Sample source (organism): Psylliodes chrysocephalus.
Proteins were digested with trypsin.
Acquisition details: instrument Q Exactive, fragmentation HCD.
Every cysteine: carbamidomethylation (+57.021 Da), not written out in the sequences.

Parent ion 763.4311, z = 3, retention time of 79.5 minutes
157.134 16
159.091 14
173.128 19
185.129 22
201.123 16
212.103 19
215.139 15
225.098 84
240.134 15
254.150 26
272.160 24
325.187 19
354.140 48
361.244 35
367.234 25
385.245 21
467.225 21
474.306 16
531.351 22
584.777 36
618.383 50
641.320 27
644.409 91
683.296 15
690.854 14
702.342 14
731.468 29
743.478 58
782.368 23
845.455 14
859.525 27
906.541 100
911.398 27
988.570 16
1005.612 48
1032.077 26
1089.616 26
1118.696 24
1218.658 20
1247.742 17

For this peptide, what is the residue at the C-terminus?
That is lysine (K).

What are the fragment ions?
{"y(3)": 361.244, "y(5)": 531.351, "y(6)": 618.383, "y(7)": 731.468, "y(8)": 859.525, "y(9)": 988.570, "y(10)": 1089.616, "y(11)": 1218.658, "y(15)^2": 845.455, "b(2)": 185.129, "b(3)": 272.160, "b(4)": 385.245, "b(3)-H2O": 254.150, "b(4)-H2O": 367.234, "a(2)": 157.134, "SI-CO internal": 173.128, "SI internal": 201.123, "PN internal": 212.103, "IT internal": 215.139, "PNL internal": 325.187, "PNLFET internal": 702.342}

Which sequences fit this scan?
  LASIITPNLFETEQLSGITIK, probability 0.99

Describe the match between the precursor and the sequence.
The m/z calculates to 763.4298, so the error is +1.7 ppm.